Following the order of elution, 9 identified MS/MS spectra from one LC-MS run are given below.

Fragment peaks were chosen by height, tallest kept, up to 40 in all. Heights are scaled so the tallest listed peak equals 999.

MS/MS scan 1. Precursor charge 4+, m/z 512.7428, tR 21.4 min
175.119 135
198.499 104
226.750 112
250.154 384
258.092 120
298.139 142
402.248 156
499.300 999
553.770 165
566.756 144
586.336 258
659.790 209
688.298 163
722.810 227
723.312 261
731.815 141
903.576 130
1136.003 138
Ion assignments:
175.119 y1+
402.248 y3+
499.300 y4+
250.154 y4++
586.336 y5+
566.756 b9++
659.790 b11++
688.298 b12++
731.815 b13++
722.810 b13-H2O++
723.312 b13-NH3++
258.092 PC(cam) internal
298.139 PEA internal
Proposed peptide: KKDNYPC(cam)PEADGSSPQVR
Est. probability: 90%
Modified residues: carbamidomethylation on C7
Molecular formula: C85H134N26O31S
Calculated mass: 2046.9429 Da
Bonds covered: 7 of 17
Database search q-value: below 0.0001
From protein: Peptidyl-prolyl cis-trans isomerase (ppiB, A0A0D8FWD5)
Protein positions: 5-22

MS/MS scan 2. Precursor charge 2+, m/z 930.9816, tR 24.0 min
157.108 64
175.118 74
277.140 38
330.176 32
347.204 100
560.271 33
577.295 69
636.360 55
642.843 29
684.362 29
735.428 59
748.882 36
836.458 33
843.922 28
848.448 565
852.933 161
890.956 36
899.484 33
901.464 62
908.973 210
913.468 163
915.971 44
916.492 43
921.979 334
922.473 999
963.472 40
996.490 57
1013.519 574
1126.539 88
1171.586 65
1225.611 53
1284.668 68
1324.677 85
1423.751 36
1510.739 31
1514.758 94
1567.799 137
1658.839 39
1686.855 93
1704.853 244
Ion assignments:
175.118 y1+
347.204 y3+
577.295 y5+
848.448 y8+
963.472 y9+
1126.539 y10+
1225.611 y11+
1324.677 y12+
1423.751 y13+
1567.799 y15+
1704.853 y16+
852.933 y16++
636.360 b6+
735.428 b7+
1013.519 b9+
1171.586 b11+
1284.668 b12+
642.843 b12++
1514.758 b14+
1686.855 b16+
843.922 b16++
157.108 y1-H2O+
330.176 y3-NH3+
560.271 y5-NH3+
277.140 b2-NH3+
996.490 b9-NH3+
684.362 b13-H2O++
748.882 b14-H2O++
921.979 precursor-H2O++
922.473 precursor-NH3++
Proposed peptide: RHGSVVVYDSALTETAR
Est. probability: 99%
Modified residues: none
Molecular formula: C79H129N25O27
Calculated mass: 1859.9490 Da
Bonds covered: 12 of 16
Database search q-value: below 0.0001
From protein: T4-like virus tail tube protein gp19 (FEAC_09130, A0A0D8FVS7)
Protein positions: 105-121

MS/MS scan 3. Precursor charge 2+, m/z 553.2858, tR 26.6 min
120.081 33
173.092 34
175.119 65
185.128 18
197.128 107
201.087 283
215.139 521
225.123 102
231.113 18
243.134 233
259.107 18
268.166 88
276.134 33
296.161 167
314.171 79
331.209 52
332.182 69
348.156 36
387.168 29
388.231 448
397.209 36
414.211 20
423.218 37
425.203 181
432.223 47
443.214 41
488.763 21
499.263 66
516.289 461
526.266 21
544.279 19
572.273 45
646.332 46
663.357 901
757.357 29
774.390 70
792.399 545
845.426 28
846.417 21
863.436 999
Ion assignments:
175.119 y1+
331.209 y3+
388.231 y4+
516.289 y5+
663.357 y6+
332.182 y6++
792.399 y7+
863.436 y8+
432.223 y8++
488.763 y9++
243.134 b2+
314.171 b3+
443.214 b4+
499.263 y5-NH3+
646.332 y6-NH3+
774.390 y7-H2O+
845.426 y8-H2O+
846.417 y8-NH3+
423.218 y8-H2O++
225.123 b2-H2O+
296.161 b3-H2O+
425.203 b4-H2O+
572.273 b5-H2O+
757.357 b7-H2O+
215.139 a2+
544.279 precursor-H2O++
173.092 AE-CO internal
185.128 LA internal
201.087 AE internal
276.134 FQ internal
348.156 AEF internal
120.081 F immonium
Proposed peptide: ELAEFQGGVR
Est. probability: 99%
Modified residues: none
Molecular formula: C48H76N14O16
Calculated mass: 1104.5564 Da
Bonds covered: 8 of 9
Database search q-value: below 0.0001
From protein: Chaperone protein ClpB (clpB, A0A0D8FVV8)
Protein positions: 507-516

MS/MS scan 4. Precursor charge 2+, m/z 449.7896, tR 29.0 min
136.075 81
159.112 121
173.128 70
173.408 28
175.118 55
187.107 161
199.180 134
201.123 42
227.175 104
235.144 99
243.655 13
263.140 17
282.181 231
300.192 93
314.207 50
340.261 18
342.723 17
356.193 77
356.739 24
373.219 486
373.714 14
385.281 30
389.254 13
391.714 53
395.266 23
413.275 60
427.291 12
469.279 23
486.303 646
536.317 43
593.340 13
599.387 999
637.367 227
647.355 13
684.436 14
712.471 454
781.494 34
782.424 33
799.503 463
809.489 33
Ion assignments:
175.118 y1+
373.219 y3+
486.303 y4+
243.655 y4++
599.387 y5+
712.471 y6+
356.739 y6++
799.503 y7+
187.107 b2+
300.192 b3+
413.275 b4+
356.193 y3-NH3+
469.279 y4-NH3+
235.144 y4-NH3++
781.494 y7-H2O+
282.181 b3-H2O+
395.266 b4-H2O+
159.112 a2+
385.281 a4+
173.128 SI-CO internal
199.180 II-CO internal
201.123 SI internal
227.175 II internal
314.207 SII internal
340.261 III internal
427.291 SIII internal
Proposed peptide: VSIIIPTR
Est. probability: 99%
Modified residues: none
Molecular formula: C41H75N11O11
Calculated mass: 897.5648 Da
Bonds covered: 6 of 7
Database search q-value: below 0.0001

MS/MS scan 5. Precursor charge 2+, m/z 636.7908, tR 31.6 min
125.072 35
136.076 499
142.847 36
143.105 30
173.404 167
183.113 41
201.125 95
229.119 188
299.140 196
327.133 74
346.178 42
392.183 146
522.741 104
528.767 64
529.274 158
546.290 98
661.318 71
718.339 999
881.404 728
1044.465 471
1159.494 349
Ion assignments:
546.290 y4+
661.318 y5+
718.339 y6+
881.404 y7+
1044.465 y8+
522.741 y8++
1159.494 y9+
229.119 b2+
392.183 b3+
201.125 a2+
299.140 YY-CO internal
327.133 YY internal
136.076 Y immonium
Proposed peptide: LDYYGDEELR
Est. probability: 99%
Modified residues: none
Molecular formula: C56H81N13O21
Calculated mass: 1271.5670 Da
Bonds covered: 6 of 9
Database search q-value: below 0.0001
From protein: Holliday junction branch migration complex subunit RuvB (ruvB, A0A0D8FXB2)
Protein positions: 200-209

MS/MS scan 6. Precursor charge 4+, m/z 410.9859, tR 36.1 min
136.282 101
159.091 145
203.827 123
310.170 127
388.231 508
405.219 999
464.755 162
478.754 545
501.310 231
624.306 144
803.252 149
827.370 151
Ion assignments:
388.231 y3+
501.310 y4+
405.219 b7++
478.754 b8++
Proposed peptide: RSLSHLDFLAINVR
Est. probability: 90%
Modified residues: none
Molecular formula: C73H121N23O20
Calculated mass: 1639.9158 Da
Bonds covered: 4 of 13
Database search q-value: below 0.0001
From protein: 50S ribosomal protein L25 (rplY, A0A0D8FUX0)
Protein positions: 84-97

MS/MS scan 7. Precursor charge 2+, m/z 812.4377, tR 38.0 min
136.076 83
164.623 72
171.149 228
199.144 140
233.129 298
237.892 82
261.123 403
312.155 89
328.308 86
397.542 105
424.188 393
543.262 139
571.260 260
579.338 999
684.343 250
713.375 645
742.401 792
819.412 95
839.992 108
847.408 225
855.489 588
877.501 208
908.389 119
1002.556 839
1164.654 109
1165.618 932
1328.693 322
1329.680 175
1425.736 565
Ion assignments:
579.338 y5+
742.401 y6+
855.489 y7+
1002.556 y8+
1165.618 y9+
1328.693 y10+
1425.736 y11+
713.375 y11++
199.144 b2+
171.149 a2+
233.129 PY-CO internal
261.123 PY internal
424.188 PYY internal
571.260 PYYF internal
684.343 PYYFL internal
847.408 PYYFLY internal
136.076 Y immonium
Proposed peptide: VVPYYFLYPHIGR
Est. probability: 99%
Modified residues: none
Molecular formula: C82H114N18O17
Calculated mass: 1622.8609 Da
Bonds covered: 7 of 12
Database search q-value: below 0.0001
From protein: Uncharacterized protein (FEAC_13880, A0A0D8FUV0)
Protein positions: 210-222

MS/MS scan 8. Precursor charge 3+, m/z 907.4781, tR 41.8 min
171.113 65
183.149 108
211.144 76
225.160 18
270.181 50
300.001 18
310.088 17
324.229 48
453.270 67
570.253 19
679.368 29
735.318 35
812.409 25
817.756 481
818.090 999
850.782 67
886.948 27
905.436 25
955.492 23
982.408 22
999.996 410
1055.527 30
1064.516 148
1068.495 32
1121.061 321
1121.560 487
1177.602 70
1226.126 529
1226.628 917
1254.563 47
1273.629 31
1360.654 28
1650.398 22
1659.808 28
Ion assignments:
1273.629 y11+
1360.654 y12+
1659.808 y15+
886.948 y16++
999.996 y18++
1064.516 y19++
1121.061 y20++
1177.602 y21++
1226.126 y22++
817.756 y22+++
850.782 y23+++
171.113 b2+
270.181 b3+
324.229 PIL internal
453.270 PILE internal
679.368 PILEPE internal
818.090 y22+++ 13C
1121.560 y20++ 13C
1226.628 y22++ 13C
Proposed peptide: GLVPILEPEIDIASPDKQAAEDMLR
Est. probability: 90%
Modified residues: none
Molecular formula: C119H198N30O40S
Calculated mass: 2719.4102 Da
Bonds covered: 10 of 24
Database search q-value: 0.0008
From protein: fructose-bisphosphate aldolase (fda1, A0A0D8FXD3)
Protein positions: 170-194

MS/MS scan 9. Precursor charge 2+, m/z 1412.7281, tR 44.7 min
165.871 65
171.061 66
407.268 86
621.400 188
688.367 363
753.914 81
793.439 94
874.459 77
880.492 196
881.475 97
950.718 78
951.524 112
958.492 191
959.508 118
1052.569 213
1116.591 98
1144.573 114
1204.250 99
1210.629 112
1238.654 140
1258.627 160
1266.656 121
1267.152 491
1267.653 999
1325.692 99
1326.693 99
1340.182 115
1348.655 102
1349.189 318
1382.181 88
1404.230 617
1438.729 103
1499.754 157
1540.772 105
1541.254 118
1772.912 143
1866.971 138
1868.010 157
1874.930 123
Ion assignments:
407.268 y3+
621.400 y5+
793.439 y7+
880.492 y8+
951.524 y9+
1052.569 y10+
1238.654 y12+
1325.692 y13+
1866.971 y17+
1267.152 y25++
688.367 b6+
958.492 b10+
1144.573 b11+
1258.627 b12+
1499.754 b14+
1772.912 b17+
1340.182 y26-NH3++
1116.591 a11+
1404.230 precursor-NH3++
1267.653 y25++ 13C
1326.693 y13+ 13C
Proposed peptide: KYPALDGGGVWNQLSSVTASGDTIIFK
Est. probability: 99%
Modified residues: none
Molecular formula: C128H198N32O40
Calculated mass: 2823.4443 Da
Bonds covered: 13 of 26
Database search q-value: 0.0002
From protein: Oligopeptide-binding protein AppA (appA2, A0A0D8FSY8)
Protein positions: 142-168

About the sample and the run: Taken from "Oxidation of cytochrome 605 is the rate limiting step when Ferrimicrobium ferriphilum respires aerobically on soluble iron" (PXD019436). Biological source: Ferrimicrobium acidiphilum DSM 19497. Sample details: strain: DSM 19497; material: cells. Peptides were produced with trypsin as the protease. The mass spectrometer used was Orbitrap Fusion, with HCD as the fragmentation method.